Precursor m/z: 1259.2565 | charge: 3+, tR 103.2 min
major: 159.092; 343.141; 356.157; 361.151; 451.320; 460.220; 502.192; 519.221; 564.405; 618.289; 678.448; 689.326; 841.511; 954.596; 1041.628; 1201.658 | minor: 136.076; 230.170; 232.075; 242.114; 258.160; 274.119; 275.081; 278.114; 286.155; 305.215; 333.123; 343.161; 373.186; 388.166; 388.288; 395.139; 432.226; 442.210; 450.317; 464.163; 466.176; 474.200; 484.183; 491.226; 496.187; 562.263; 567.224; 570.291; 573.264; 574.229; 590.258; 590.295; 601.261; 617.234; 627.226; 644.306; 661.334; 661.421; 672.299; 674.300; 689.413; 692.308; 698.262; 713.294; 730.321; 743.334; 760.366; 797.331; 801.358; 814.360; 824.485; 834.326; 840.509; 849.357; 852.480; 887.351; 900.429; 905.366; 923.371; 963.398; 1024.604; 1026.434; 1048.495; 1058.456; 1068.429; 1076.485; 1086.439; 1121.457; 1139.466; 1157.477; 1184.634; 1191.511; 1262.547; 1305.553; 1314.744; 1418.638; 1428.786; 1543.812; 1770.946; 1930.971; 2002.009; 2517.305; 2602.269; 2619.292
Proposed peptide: SSWVMTC[Carbamidomethyl]AYAPSGNYVAC[Carbamidomethyl]GGLDNIC[Carbamidomethyl]SIYNLK[TMTpro] - almost certain, 99%
Elemental formula: C158[13C]7H252N40[15N]2O51S4; Monoisotopic mass: 3774.7475 Da; Explained intensity: 76%; Bonds covered: 19 of 30; Observed mass: 3774.748 Da; Order not fixed by the main ion series: S1-W3, M5-T6, C7-A8, P11-V16, G19-L21
Marked peaks: immonium Y at 136.076, immonium W at 159.092, internal C[Carbamidomethyl]A at 232.075, internal PSG at 242.114, internal WV-CO at 258.160, internal SW at 274.119, internal C[Carbamidomethyl]GG at 275.081, internal NY at 278.114, internal WV at 286.155, whole tag at 305.215, internal TC[Carbamidomethyl]A at 333.123, b(3)-H2O at 343.141, internal LDN at 343.161, internal PSGN at 356.157, b(3) at 361.151, internal SWV at 373.186, internal NIC[Carbamidomethyl] at 388.166, internal C[Carbamidomethyl]AY at 395.139, a(4) at 432.226, b(4)-H2O at 442.210, y(1) at 451.320, b(4) at 460.220, internal MTC[Carbamidomethyl]A at 464.163, internal C[Carbamidomethyl]AYA at 466.176, internal TC[Carbamidomethyl]AY at 496.187, internal PSGNY at 519.221, y(2) at 564.405, internal PSGNYV at 618.289, y(3)-NH3 at 661.421, b(6)-H2O at 674.300, y(3) at 678.448, b(6) at 692.308, y(4)-NH3 at 824.485, b(7)-H2O at 834.326, y(4) at 841.511, b(8)-H2O at 905.366, b(8) at 923.371, y(5) at 954.596, y(6)-NH3 at 1024.604, y(6) at 1041.628, b(9)-H2O at 1068.429, b(9) at 1086.439, b(10)-H2O at 1139.466, b(10) at 1157.477, y(7)-NH3 at 1184.634, y(7) at 1201.658, y(8) at 1314.744, y(9) at 1428.786, y(10) at 1543.812, y(13) at 1770.946, y(14) at 1930.971, y(15) at 2002.009, y(21)-NH3 at 2602.269, y(21) at 2619.292

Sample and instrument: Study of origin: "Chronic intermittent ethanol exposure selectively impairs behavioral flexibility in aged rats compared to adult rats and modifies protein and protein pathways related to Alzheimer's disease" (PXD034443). The analysed material came from Rattus norvegicus. Sample conditions: material: hippocampus; time: young adult (8 weeks old at start); tmt mix: ethanol gavage and water gavage rats; fraction: 5. Peptides were generated by digestion with trypsin. Analysis was carried out on Q Exactive HF.